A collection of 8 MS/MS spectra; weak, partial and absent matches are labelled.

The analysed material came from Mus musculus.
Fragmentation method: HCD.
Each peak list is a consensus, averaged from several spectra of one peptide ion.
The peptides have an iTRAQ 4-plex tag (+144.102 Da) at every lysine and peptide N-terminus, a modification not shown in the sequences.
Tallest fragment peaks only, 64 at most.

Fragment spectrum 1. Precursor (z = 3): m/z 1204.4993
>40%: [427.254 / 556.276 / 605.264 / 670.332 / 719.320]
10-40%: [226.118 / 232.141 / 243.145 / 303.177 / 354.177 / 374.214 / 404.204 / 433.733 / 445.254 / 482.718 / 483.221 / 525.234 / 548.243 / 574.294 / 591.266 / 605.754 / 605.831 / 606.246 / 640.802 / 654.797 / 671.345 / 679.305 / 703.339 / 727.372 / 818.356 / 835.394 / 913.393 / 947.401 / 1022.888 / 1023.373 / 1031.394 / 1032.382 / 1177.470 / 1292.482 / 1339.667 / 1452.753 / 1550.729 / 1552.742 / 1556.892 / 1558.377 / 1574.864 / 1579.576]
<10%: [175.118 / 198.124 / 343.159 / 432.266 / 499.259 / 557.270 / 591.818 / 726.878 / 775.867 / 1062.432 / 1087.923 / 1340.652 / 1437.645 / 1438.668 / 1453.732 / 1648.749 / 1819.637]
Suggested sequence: RGS(ph)PGGVEMNVELPQQEGDDDDDEDEEAAAGR [99%]
From protein: BLOC-1-related complex subunit 6 (Borcs6, Q9D6W8); Taxon: Mus musculus
Labelled peaks:
- y1, 175.118
- y2, 232.141
- y3, 303.177
- y4, 374.214
- y5, 445.254
- y6, 574.294
- y7, 703.339
- y8, 818.356
- y9, 947.401
- y10, 1062.432
- y11, 1177.470
- y12, 1292.482
- y15, 1579.576
- y19 2+, 1031.394
- y20 2+, 1087.923
- b3, 525.234
- b5, 679.305
- b7, 835.394
- b8 2+, 482.718
- b9 2+, 548.243
- b10 2+, 605.264
- b11 2+, 654.797
- b12, 1437.645
- b12 2+, 719.320
- b13, 1550.729
- b13 2+, 775.867
- y6-H2O, 556.276
- y6-NH3, 557.270
- y17-NH3, 1819.637
- y19-NH3 2+, 1022.888
- b3-H3PO4, 427.254
- b8-H3PO4 2+, 433.733
- b9-H3PO4 2+, 499.259
- b12-H3PO4, 1339.667
- b12-H3PO4 2+, 670.332
- b13-H3PO4, 1452.753
- b13-H3PO4 2+, 726.878
- internal PQ-CO, 198.124
- internal PQ, 226.118
- internal NVE, 343.159
- internal PQQ, 354.177
- internal PQQE, 483.221
- b13-H3PO4 2+ iso1, 727.372
- y19-NH3 2+ iso1, 1023.373
- b12-H3PO4 iso1, 1340.652
- b12 iso1, 1438.668

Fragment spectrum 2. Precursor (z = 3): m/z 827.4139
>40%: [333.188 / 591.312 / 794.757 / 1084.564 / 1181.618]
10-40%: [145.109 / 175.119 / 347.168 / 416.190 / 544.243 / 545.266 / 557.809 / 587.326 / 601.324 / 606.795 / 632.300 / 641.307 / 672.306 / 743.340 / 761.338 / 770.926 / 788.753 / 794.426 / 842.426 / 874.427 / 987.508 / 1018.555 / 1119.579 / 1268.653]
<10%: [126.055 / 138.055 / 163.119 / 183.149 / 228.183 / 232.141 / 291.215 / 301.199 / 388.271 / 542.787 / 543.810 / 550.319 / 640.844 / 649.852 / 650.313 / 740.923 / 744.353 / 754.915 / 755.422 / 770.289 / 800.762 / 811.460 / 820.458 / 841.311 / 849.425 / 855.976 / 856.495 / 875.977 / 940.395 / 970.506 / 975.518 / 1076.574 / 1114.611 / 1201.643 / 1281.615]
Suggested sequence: SDS(ph)QQAVKSPPLLESPDASR [99%]
From protein: Sorting nexin-17 (Snx17, Q8BVL3); Taxon: Mus musculus
Labelled peaks:
- y1, 175.119
- y3, 333.188
- y5, 545.266
- y6, 632.300
- y7, 761.338
- y8, 874.427
- y9, 987.508
- y10, 1084.564
- y10 2+, 542.787
- y11, 1181.618
- y11 2+, 591.312
- y12, 1268.653
- y13 2+, 770.926
- y14 2+, 820.458
- y15 2+, 855.976
- b1, 232.141
- b2, 347.168
- b5, 770.289
- b6, 841.311
- b7, 940.395
- b8 2+, 606.795
- b9 2+, 650.313
- y17-NH3 2+, 975.518
- y18-H3PO4 2+, 1018.555
- b3-H3PO4, 416.190
- b4-H3PO4, 544.243
- b5-H3PO4, 672.306
- b6-H3PO4, 743.340
- b8-H3PO4, 1114.611
- b8-H3PO4 2+, 557.809
- b9-H3PO4, 1201.643
- b9-H2O, 1281.615
- b9-H3PO4 2+, 601.324
- b9-H2O 2+, 641.307
- b10-H3PO4 2+, 649.852
- b12-H3PO4 2+, 754.915
- b13-H3PO4 2+, 811.460
- b14-H3PO4 2+, 875.977
- parent-H3PO4 3+, 794.757
- internal PPLLE, 550.319
- whole tag, 145.109
- b6-H3PO4 iso1, 744.353
- b12-H3PO4 2+ iso1, 755.422

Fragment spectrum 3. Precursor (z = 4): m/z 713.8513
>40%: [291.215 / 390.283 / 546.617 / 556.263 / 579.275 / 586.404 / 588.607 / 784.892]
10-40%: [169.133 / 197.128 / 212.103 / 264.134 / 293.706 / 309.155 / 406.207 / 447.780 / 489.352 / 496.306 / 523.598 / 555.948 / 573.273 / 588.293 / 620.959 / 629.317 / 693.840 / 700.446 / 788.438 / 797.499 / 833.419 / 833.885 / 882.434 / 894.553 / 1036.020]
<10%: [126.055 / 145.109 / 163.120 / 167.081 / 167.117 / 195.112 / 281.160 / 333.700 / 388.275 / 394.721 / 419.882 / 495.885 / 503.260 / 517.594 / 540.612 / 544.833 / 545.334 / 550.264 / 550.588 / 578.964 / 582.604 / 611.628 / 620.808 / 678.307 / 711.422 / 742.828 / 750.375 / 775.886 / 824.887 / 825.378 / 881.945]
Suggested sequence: TGIRTDS(ph)REDEIS(ph)PPPPNPVVK [95%]
From protein: cAMP-dependent protein kinase type I-alpha regulatory subunit (Prkar1a, Q9DBC7); Taxon: Mus musculus
Labelled peaks:
- y1, 291.215
- y2, 390.283
- y3, 489.352
- y4, 586.404
- y4 2+, 293.706
- y5, 700.446
- y6, 797.499
- y7, 894.553
- y7 2+, 447.780
- y8 2+, 496.306
- y9 2+, 544.833
- b6, 788.438
- b6 2+, 394.721
- b10 2+, 678.307
- b11 2+, 742.828
- b10-H3PO4 2+, 629.317
- b11-H3PO4 2+, 693.840
- b12-H3PO4 2+, 750.375
- b13-H3PO4 2+, 833.885
- internal PP-CO, 167.117
- internal PV-CO, 169.133
- internal PP, 195.112
- internal PV, 197.128
- internal PN, 212.103
- internal PPN, 309.155
- internal PPPN, 406.207
- internal PPPPN, 503.260
- whole tag, 145.109
- y9 2+ iso1, 545.334

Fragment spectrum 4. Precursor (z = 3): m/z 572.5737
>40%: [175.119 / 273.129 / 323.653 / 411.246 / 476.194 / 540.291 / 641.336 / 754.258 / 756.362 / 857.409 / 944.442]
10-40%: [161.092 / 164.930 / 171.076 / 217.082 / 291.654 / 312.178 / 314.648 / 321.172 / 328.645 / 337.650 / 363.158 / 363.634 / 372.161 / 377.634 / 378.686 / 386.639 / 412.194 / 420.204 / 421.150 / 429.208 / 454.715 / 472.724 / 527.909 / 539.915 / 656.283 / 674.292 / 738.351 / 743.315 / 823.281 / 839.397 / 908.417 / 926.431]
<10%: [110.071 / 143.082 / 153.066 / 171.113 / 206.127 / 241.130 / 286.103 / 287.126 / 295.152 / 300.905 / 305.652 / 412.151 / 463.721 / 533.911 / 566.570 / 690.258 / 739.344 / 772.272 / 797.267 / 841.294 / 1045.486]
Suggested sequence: DM(ox)S(ph)PTSTDTEVHR [99%]
Labelled peaks:
- y1, 175.119
- y2, 312.178
- y3, 411.246
- y3 2+, 206.127
- y4, 540.291
- y5, 641.336
- y5 2+, 321.172
- y6, 756.362
- y6 2+, 378.686
- y7, 857.409
- y7 2+, 429.208
- y8, 944.442
- y8 2+, 472.724
- y9, 1045.486
- b5, 772.272
- y2-NH3, 295.152
- y6-H2O, 738.351
- y7-H2O, 839.397
- y7-H2O 2+, 420.204
- y8-H2O, 926.431
- y8-H2O 2+, 463.721
- b3-H3PO4, 476.194
- b5-H3PO4, 674.292
- b5-H2O, 754.258
- b6-H2O, 841.294
- parent-H3PO4 3+, 539.915
- parent-H2O 3+, 566.570
- internal TD, 217.082
- Imm-H, 110.071
- y6-H2O iso1, 739.344

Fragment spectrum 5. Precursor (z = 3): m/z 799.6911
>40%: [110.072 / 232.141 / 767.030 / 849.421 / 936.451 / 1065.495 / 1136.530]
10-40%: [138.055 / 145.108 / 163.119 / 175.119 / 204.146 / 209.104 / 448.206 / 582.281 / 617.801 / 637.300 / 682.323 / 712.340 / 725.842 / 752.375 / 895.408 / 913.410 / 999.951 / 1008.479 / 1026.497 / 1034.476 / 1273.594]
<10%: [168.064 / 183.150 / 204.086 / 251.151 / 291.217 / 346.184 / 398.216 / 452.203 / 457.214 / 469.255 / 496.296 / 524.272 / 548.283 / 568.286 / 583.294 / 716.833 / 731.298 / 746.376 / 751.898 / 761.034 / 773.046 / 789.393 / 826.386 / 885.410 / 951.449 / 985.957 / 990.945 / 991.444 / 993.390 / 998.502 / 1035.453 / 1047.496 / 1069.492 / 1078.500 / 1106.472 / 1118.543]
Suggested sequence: SPS(ph)ANENSLHAESPGFSQASR [98%]
From protein: F-BAR and double SH3 domains protein 2 (Fchsd2, Q3USJ8); Taxon: Mus musculus
Labelled peaks:
- y1, 175.119
- y5, 548.283
- y7, 752.375
- y8, 849.421
- y9, 936.451
- y10, 1065.495
- y11, 1136.530
- y12, 1273.594
- y12 2+, 637.300
- y18 2+, 951.449
- b1, 232.141
- y10-H2O, 1047.496
- y19-H3PO4 2+, 985.957
- y20-H3PO4 2+, 1034.476
- b3-H3PO4, 398.216
- b4-H3PO4, 469.255
- b5-H3PO4, 583.294
- b6-H3PO4, 712.340
- b7-H3PO4, 826.386
- b8-H3PO4, 913.410
- b8-H2O, 993.390
- b9-H3PO4, 1026.497
- b9-H2O, 1106.472
- b10-H3PO4 2+, 582.281
- b11-H3PO4 2+, 617.801
- b12-H3PO4 2+, 682.323
- b13-H3PO4 2+, 725.842
- a1, 204.146
- parent-H3PO4 3+, 767.030
- internal HA, 209.104
- internal LH, 251.151
- Imm-H, 110.072
- whole tag, 145.108

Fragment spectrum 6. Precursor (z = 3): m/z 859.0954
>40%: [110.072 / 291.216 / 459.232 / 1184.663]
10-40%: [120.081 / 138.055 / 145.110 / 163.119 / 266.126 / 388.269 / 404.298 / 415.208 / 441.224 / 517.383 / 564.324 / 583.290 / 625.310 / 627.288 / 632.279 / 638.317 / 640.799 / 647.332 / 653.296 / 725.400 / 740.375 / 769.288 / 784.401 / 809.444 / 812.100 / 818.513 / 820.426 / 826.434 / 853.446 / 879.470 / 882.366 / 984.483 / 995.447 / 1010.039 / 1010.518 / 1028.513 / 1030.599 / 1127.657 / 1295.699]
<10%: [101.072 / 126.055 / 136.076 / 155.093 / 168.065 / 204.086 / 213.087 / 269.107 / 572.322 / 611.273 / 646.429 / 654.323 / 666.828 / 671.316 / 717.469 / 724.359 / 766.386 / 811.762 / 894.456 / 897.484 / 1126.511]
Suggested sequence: GSTS(ph)PDLLMHQGPPDTAEIIK [80%]; or GST(ph)SPDLLMHQGPPDTAEIIK [10%]; or GS(ph)TSPDLLMHQGPPDTAEIIK [10%]
Localization is not certain.
From protein: Alpha-ketoglutarate dehydrogenase component 4 (Kgd4, Q9CQX8); Taxon: Mus musculus
Labelled peaks, taking the likeliest candidate:
- y1, 291.216
- y2, 404.298
- y3, 517.383
- y4, 646.429
- y5, 717.469
- y6, 818.513
- y8, 1030.599
- y9, 1127.657
- y9 2+, 564.324
- y10, 1184.663
- y12 2+, 725.400
- y17 2+, 1010.039
- b6, 769.288
- b7, 882.366
- b8, 995.447
- b9, 1126.511
- b10 2+, 632.279
- y11-NH3, 1295.699
- b4-H3PO4, 459.232
- b6-H3PO4, 671.316
- b7-H3PO4, 784.401
- b8-H3PO4, 897.484
- b9-H3PO4, 1028.513
- b10-H3PO4 2+, 583.290
- b11-H3PO4 2+, 647.332
- b13-H3PO4 2+, 724.359
- parent-H3PO4 3+, 826.434
- internal PD, 213.087
- internal HQ, 266.126
- internal MH, 269.107
- internal PPDTAE, 611.273
- Imm-Q, 101.072
- Imm-H, 110.072
- whole tag, 145.110

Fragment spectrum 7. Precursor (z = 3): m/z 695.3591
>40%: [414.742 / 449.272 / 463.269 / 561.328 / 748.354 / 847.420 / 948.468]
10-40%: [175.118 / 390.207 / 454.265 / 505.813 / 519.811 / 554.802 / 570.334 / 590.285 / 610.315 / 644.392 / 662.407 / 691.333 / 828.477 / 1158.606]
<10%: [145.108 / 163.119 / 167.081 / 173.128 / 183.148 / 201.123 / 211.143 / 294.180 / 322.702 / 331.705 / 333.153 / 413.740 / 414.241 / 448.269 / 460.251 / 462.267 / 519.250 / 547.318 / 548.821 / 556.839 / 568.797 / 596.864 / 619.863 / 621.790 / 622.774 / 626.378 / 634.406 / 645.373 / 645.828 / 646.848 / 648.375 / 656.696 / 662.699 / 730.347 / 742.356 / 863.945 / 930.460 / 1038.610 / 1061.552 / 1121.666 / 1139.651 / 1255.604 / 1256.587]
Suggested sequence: KASSPS(ph)PLTVGTAESQR [95%]
From protein: mRNA-decapping enzyme 1A (Dcp1a, Q91YD3); Taxon: Mus musculus
Labelled peaks:
- y1, 175.118
- y3, 390.207
- y4, 519.250
- y5, 590.285
- y6, 691.333
- y7, 748.354
- y8, 847.420
- y9, 948.468
- y10, 1061.552
- y11, 1158.606
- b4, 662.407
- b4 2+, 331.705
- b8 2+, 568.797
- y7-H2O, 730.347
- y9-H2O, 930.460
- b4-H2O, 644.392
- b4-NH3, 645.373
- b4-H2O 2+, 322.702
- b6-H3PO4, 828.477
- b6-H3PO4 2+, 414.742
- b7-H3PO4 2+, 463.269
- b8-H3PO4, 1038.610
- b8-H3PO4 2+, 519.811
- b9-H3PO4, 1139.651
- b9-H3PO4 2+, 570.334
- b9-H2O 2+, 610.315
- b10-H3PO4 2+, 619.863
- b11-H3PO4 2+, 648.375
- a4, 634.406
- parent-H3PO4 3+, 662.699
- internal TV-CO, 173.128
- internal PL-CO, 183.148
- internal TV, 201.123
- internal PL, 211.143
- whole tag, 145.108

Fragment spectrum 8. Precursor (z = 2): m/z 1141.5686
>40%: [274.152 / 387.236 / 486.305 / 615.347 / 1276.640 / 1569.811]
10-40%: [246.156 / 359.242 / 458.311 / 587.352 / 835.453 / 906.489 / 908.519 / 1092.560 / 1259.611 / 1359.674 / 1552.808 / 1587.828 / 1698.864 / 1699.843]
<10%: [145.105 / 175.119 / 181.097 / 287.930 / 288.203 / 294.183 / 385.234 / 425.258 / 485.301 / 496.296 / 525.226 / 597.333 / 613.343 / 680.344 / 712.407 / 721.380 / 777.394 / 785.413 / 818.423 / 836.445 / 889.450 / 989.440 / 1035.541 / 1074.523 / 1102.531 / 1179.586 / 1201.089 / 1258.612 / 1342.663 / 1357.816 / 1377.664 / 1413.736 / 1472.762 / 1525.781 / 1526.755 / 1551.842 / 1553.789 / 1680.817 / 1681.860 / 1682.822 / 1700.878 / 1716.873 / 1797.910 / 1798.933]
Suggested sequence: ELVEPLT(ph)PSGEAPNQAHLR [99%]
From protein: Epidermal growth factor receptor (Egfr, Q01279); Taxon: Mus musculus
Labelled peaks:
- y1, 175.119
- y2, 288.203
- y3, 425.258
- y4, 496.296
- y7, 835.453
- y8, 906.489
- y9, 1035.541
- y10, 1092.560
- y11, 1179.586
- y12, 1276.640
- b1, 274.152
- b2, 387.236
- b3, 486.305
- b4, 615.347
- b5, 712.407
- y6-NH3, 721.380
- y7-NH3, 818.423
- y12-NH3, 1259.611
- y13-H3PO4, 1359.674
- y13-H3PO4 2+, 680.344
- y14-H3PO4, 1472.762
- y15-H3PO4, 1569.811
- y15-H3PO4 2+, 785.413
- y16-H3PO4, 1698.864
- y17-H3PO4, 1797.910
- b4-H2O, 597.333
- b7-H3PO4, 908.519
- a1, 246.156
- a2, 359.242
- a3, 458.311
- a4, 587.352
- y7 iso1, 836.445
- y16-H3PO4 iso1, 1699.843
- y17-H3PO4 iso1, 1798.933